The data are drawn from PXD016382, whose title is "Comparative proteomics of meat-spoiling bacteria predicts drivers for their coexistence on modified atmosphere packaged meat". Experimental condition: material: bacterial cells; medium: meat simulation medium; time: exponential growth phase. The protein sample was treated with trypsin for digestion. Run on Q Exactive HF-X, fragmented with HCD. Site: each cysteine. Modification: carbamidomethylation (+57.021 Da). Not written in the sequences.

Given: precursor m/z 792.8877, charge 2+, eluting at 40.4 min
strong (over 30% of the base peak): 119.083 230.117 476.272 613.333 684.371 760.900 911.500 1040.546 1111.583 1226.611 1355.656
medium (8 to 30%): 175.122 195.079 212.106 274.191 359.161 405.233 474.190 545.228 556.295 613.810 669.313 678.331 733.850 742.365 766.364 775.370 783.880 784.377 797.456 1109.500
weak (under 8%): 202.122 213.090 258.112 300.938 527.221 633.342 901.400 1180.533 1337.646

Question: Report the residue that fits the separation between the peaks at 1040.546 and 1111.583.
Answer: Between the peaks lies a gap of 71.037, matching alanine (A), for which the residue mass is 71.037.

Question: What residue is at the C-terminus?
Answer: Arginine, R.

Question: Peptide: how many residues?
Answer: Residues: 14.

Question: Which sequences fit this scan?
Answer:
- TQEDAENLAHAMVR (very strong)

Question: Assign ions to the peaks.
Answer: 175.122: y1; 202.122: a2; 212.106: b2-H2O; 213.090: b2-NH3; 230.117: b2; 258.112: int(QE); 274.191: y2; 359.161: b3; 405.233: y3; 474.190: b4; 476.272: y4; 527.221: b5-H2O; 545.228: b5; 556.295: y10²⁺; 613.333: y5; 613.810: y11²⁺; 678.331: y12²⁺; 684.371: y6; 733.850: y13-NH3²⁺; 742.365: y13²⁺; 783.880: precursor-H2O²⁺; 784.377: precursor-NH3²⁺; 797.456: y7; 901.400: b8; 911.500: y8; 1040.546: y9; 1109.500: b10; 1111.583: y10; 1180.533: b11; 1226.611: y11; 1337.646: y12-H2O; 1355.656: y12

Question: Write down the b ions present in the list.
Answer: b2, b3, b4, b5, b8, b10 and b11.

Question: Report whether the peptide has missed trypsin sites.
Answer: None were missed.

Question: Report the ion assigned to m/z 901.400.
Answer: The peak at m/z 901.400 is b8: the first 8 residues (TQEDAENL), charge 1+.

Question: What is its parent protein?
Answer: Pyrimidine-nucleoside phosphorylase (MX635_09400, A0AAW8RCJ6, Carnobacterium divergens), residues 210 to 223; it is shared, with other genes numbering 1.